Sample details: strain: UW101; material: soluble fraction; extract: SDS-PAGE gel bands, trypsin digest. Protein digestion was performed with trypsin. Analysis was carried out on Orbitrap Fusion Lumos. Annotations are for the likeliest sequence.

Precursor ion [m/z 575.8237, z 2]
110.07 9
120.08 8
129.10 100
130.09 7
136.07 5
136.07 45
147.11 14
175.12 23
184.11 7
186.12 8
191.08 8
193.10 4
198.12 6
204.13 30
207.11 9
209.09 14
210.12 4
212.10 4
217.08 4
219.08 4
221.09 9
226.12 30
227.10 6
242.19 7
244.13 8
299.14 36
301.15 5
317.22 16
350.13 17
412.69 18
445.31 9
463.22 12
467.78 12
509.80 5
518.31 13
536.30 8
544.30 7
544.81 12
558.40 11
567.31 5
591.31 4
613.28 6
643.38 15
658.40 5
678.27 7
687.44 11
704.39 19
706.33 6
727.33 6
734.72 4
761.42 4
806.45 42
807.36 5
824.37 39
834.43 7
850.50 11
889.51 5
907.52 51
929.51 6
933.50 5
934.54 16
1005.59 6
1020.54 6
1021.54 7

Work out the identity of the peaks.
129.10: y1-H2O, 130.09: y1-NH3, 136.07: Y immonium, 147.11: y1, 186.12: y2-H2O, 204.13: y2, 226.12: b2-H2O, 227.10: b2-NH3, 244.13: b2, 301.15: b3, 317.22: y3, 350.13: GYE internal, 445.31: y4, 463.22: GYEL internal, 518.31: y9++, 558.40: y5, 567.31: precursor-NH3++, 687.44: y6, 706.33: b6, 834.43: b7, 850.50: y7, 889.51: y8-H2O, 907.52: y8, 929.51: b8-H2O

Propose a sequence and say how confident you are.
DKGYELKIGK
Confidence in the match: very strong

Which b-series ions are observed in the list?
b2, b3, b6 and b7.

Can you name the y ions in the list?
y1, y2, y3, y4, y5, y6, y7, y8 and y9.

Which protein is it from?
Dihydrolipoyl dehydrogenase (Fjoh_4676, A5FAU2), residues 365 to 374.